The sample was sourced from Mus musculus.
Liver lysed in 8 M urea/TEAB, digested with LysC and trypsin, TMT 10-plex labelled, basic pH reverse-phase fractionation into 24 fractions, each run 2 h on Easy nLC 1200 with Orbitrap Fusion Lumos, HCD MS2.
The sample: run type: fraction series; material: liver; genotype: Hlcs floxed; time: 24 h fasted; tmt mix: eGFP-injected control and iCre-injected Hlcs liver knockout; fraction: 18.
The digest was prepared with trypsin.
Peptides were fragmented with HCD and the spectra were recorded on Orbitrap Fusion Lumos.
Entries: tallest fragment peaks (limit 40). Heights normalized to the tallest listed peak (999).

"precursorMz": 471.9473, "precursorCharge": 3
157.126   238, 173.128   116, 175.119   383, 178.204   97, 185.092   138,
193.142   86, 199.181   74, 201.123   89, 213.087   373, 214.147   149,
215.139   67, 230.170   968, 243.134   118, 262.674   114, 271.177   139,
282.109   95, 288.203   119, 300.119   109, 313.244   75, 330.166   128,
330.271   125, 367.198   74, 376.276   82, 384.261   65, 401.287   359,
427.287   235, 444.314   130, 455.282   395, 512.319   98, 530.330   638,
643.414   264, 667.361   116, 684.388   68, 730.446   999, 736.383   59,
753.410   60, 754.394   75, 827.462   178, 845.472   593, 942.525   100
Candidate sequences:
#1 (tmt)-KNPDSLELIR 0.98
Mods: a TMT 6/10/11-plex tag on the N-terminus
Elemental formula: C59[13C]4H109N16[15N]O19
Bonds covered: 8 of 9
From protein: Argininosuccinate lyase (Asl, Q91YI0)
Species: Mus musculus
Measured neutral mass: 1412.820 Da
Residues whose order the peaks leave open: K1-N2
Identified fragments: 173.128 = SL-CO internal, 175.119 = y1, 185.092 = PD-CO internal, 201.123 = SL internal, 213.087 = PD internal, 215.139 = LE-CO internal, 230.170 = whole tag, 243.134 = LE internal, 271.177 = y2-NH3, 282.109 = PDS-H2O internal, 288.203 = y2, 300.119 = PDS internal, 330.166 = SLE internal, 330.271 = a1, 384.261 = y3-NH3, 401.287 = y3, 444.314 = a2, 455.282 = b2-NH3, 512.319 = y4-H2O, 530.330 = y4, 643.414 = y5, 667.361 = b4-NH3, 684.388 = b4, 730.446 = y6, 753.410 = b5-H2O, 754.394 = b5-NH3, 827.462 = y7-H2O, 845.472 = y7, 942.525 = y8